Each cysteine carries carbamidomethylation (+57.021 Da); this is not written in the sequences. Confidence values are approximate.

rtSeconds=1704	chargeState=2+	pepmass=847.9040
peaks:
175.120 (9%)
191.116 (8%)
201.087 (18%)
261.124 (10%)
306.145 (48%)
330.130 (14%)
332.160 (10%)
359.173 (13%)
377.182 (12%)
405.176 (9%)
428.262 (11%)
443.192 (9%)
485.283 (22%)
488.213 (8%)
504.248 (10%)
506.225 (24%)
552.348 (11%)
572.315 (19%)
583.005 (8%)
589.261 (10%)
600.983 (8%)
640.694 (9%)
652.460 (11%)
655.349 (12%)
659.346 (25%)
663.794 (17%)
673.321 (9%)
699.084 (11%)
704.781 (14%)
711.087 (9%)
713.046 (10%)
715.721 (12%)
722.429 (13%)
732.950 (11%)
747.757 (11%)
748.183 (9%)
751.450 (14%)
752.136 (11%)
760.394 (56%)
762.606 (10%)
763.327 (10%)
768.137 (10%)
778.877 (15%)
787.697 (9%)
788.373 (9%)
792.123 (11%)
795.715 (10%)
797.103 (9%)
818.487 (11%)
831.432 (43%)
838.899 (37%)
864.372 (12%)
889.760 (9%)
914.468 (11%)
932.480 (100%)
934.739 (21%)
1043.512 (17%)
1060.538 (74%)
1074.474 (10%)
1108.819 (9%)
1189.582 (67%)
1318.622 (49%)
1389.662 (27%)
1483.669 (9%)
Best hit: TGFAEEQTATSSGPGVR
Assignment confidence: 0.99
Monoisotopic mass: 1693.7907 Da; Precursor error: +1.6 ppm; Protein match: Aminotransferase, class V superfamily protein (TGME49_300120, S8G1L7); Residues: 557-573; Neutral mass: 1693.793 Da
Assigned peaks:
175.120 → y_1
201.087 → internal AE
306.145 → b_3
330.130 → internal AEE
359.173 → b_4-H2O
377.182 → b_4
405.176 → internal GFAE
428.262 → y_4
485.283 → y_5
488.213 → b_5-H2O
506.225 → b_5
572.315 → y_6
659.346 → y_7
760.394 → y_8
763.327 → b_7
788.373 → y_16-H2O 2+
831.432 → y_9
838.899 → parent-H2O 2+
864.372 → b_8
914.468 → y_10-H2O
932.480 → y_10
1043.512 → y_11-NH3
1060.538 → y_11
1189.582 → y_12
1318.622 → y_13
1389.662 → y_14

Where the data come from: The sample was sourced from Toxoplasma gondii ME49. The protease here was trypsin.